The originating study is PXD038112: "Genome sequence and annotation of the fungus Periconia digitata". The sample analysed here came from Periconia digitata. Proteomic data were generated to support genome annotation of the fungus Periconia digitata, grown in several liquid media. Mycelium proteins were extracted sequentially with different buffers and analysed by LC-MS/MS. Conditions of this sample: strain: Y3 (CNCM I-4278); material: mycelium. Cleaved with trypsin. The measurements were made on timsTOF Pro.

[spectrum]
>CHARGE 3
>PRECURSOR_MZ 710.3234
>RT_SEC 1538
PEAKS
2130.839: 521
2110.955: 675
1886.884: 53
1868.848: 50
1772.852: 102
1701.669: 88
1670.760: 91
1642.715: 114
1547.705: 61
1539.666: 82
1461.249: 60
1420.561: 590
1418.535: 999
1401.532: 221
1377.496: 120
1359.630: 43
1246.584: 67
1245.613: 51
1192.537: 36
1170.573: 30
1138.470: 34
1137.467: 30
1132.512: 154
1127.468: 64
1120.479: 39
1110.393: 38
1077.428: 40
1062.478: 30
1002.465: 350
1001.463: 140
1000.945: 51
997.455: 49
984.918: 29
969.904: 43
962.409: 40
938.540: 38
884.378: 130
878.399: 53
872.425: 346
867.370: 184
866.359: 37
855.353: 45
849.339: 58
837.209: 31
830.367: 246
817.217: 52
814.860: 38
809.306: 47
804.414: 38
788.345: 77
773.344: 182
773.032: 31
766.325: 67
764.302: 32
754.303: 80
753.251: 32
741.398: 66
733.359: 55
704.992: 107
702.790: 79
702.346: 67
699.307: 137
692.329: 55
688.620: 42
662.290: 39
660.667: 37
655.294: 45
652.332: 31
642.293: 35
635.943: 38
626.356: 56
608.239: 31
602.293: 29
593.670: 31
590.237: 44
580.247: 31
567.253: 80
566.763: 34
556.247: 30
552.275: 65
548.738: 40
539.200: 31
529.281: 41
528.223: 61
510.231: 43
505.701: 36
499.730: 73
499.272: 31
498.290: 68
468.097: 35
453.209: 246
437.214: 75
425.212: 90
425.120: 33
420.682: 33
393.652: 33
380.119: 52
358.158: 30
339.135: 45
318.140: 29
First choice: QNNINGENLMEMDQTHLK
Match confidence: 99%
Mods: none
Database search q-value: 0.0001
Protein's organism: Periconia digitata
Observed mass: 2127.948 Da
Order not shown by the fragments: G6-E7, T15-K18
Annotation: b3-18 at 339.135, b4-17 at 453.209, y4 at 498.290, y9^2+ at 566.763, b5-17 at 567.253, y5 at 626.356, y6 at 741.398, y13^2+ at 773.344, y14^2+ at 830.367, b8-18 at 866.359, b8-17 at 867.370, y7 at 872.425, y15-17^2+ at 878.399, b8 at 884.378, b9 at 997.455, y17^2+ at 1000.945, y8 at 1001.463, y9 at 1132.512, y10 at 1245.613, y11 at 1359.630, y14-17 at 1642.715, y15 at 1772.852, y16-18 at 1868.848, y16 at 1886.884